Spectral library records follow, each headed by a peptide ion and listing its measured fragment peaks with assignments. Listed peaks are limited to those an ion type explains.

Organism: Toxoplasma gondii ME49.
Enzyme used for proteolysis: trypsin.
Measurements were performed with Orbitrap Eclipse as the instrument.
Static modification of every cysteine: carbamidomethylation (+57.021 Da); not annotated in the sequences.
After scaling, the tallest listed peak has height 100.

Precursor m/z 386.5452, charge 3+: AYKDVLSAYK
84.080	32	immonium K-17
86.096	85	immonium L/I
129.102	65	y1-18
130.086	23	y1-17
136.075	100	immonium Y
147.113	35	y1
187.109	7	internal-DV-28
207.113	32	a2
215.104	7	internal-DV
235.109	7	b2
244.129	9	internal-KD
292.166	8	y2-18
310.177	47	y2
331.698	9	y6-18^2
343.200	12	internal-KDV
381.213	11	y3
407.192	9	internal-YKD
468.246	48	y4
478.234	29	b4
549.308	14	a5
577.299	25	b5
Conf.: firm

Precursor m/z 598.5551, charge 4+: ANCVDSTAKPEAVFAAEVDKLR
120.080	63	immonium F
133.042	25	immonium C(cam)
169.061	25	b2-17
175.119	14	y1
186.087	41	b2
200.139	16	y3-17^2
232.112	45	internal-CV-28
260.106	15	internal-CV
298.141	21	internal-PEA
346.119	26	b3
397.210	15	internal-PEAV
415.740	20	y7^2
416.300	29	y3
451.260	20	y8^2
524.795	28	y9^2
525.298	28	y9^2 iso1
531.327	36	y4
611.337	36	y17^3
630.396	52	y5
649.680	48	y18^3
650.015	67	y18^3 iso1
682.702	22	y19^3
722.896	73	y13^2
736.051	20	y20^3
736.380	42	y20^3 iso1
759.437	68	y6
786.942	27	y14^2
830.475	100	y7
901.512	78	y8
974.013	37	y18^2
1048.579	78	y9
1444.788	31	y13
Conf.: firm